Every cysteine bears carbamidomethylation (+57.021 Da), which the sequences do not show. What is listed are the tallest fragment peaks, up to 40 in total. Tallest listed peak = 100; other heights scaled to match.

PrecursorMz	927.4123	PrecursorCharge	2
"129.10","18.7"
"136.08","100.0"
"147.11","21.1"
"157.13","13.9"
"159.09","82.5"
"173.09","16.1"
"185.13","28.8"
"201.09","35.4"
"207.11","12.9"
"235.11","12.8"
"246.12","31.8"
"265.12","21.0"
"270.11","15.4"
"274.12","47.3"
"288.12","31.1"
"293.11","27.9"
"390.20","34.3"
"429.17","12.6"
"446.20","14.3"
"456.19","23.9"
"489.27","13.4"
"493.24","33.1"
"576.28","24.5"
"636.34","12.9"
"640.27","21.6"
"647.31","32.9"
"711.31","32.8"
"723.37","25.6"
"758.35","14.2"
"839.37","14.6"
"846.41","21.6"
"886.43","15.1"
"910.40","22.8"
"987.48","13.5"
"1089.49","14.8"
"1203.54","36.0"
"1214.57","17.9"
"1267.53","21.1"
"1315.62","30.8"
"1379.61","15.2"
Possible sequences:
1. AESWLNDQAQAM(+15.99)GW(+31.99)AK (85%)
2. another sequence or form (15%)
PTMs: oxidation on M12 and dioxidation on W14
Molecular formula: C79H116N22O28S
Theoretical neutral mass: 1852.8050 Da
Backbone bonds with an ion: 9 of 15
Neutral mass: 1852.810 Da
Order taken from the database: A1-E2, W4-L5, N6-Q8, G13-A15
Assigned peaks: 129.10 -> y1-H2O, 147.11 -> y1, 159.09 -> immonium W, 173.09 -> a2, 201.09 -> b2, 270.11 -> b3-H2O, 288.12 -> b3, 429.17 -> internal NDQA, 456.19 -> b4-H2O, 493.24 -> y4, 576.28 -> y5-CH4SO, 640.27 -> y5, 647.31 -> y6-CH4SO, 711.31 -> y6, 839.37 -> y7, 846.41 -> y8-CH4SO, 910.40 -> y8, 1089.49 -> y10-CH4SO, 1203.54 -> y11-CH4SO, 1267.53 -> y11

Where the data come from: Organisms in this study: Spodoptera frugiperda and Trichoplusia ni. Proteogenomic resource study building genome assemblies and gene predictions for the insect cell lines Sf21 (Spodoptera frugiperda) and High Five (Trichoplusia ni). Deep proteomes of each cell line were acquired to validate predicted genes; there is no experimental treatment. Experimental condition: strain: Sf21; material: cells; extract: tryptic peptides, high pH reversed-phase prefractionated; method: MaxQuant Andromeda peak list, HCD FTMS. Proteins were proteolysed with trypsin. Note that fragments of known charge are reported as if singly charged.